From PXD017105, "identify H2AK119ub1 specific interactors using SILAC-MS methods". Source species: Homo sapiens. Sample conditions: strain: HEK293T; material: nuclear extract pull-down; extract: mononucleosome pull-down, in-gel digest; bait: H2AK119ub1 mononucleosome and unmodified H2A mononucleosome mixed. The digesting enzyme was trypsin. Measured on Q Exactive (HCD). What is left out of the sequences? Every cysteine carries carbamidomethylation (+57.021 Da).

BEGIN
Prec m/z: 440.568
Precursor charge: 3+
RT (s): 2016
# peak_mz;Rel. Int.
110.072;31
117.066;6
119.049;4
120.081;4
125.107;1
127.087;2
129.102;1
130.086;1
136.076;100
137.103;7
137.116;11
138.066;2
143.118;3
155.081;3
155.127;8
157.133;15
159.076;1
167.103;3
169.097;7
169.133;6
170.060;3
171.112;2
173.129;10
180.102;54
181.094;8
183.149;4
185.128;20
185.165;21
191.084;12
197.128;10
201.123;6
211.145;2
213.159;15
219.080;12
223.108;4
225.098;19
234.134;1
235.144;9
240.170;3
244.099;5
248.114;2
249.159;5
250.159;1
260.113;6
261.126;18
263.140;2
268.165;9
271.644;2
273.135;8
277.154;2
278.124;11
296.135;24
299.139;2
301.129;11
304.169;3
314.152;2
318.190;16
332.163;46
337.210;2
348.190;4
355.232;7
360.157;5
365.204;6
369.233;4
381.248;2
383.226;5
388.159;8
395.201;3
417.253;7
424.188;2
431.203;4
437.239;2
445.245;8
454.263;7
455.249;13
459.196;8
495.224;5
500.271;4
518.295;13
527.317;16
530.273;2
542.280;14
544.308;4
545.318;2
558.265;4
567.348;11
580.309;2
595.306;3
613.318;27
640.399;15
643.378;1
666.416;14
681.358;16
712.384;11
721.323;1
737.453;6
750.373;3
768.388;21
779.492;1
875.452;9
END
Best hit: LM(+15.99)ALYVASHYK(+8.01)
Confidence in the match: very high
Lower-ranked matches: none in contention
Molecular formula: C55[13C]6H94N12[15N]2O16S
Monoisotopic mass: 1318.6835 Da
Explained intensity: 46%
Cleavages seen: 9 of 10
Taxon: Homo sapiens
Neutral mass: 1318.682 Da
Peak assignments: 155.127 y1 | 318.190 y2 | 455.249 y3 | 542.280 y4 | 271.644 y4++ | 613.318 y5 | 712.384 y6 | 875.452 y7 | 261.126 b2 | 332.163 b3 | 445.245 b4 | 137.116 y1-H2O | 437.239 y3-H2O | 595.306 y5-H2O | 197.128 b2-CH4SO | 268.165 b3-CH4SO | 314.152 b3-H2O | 381.248 b4-CH4SO | 544.308 b5-CH4SO | 643.378 b6-CH4SO | 304.169 a3 | 417.253 a4 | 278.124 ASH-H2O internal | 296.135 ASH internal | 348.190 ALY internal | 388.159 SHY internal | 395.201 VASH internal | 459.196 ASHY internal | 495.224 M(+15.99)ALY internal | 110.072 immonium H | 136.076 immonium Y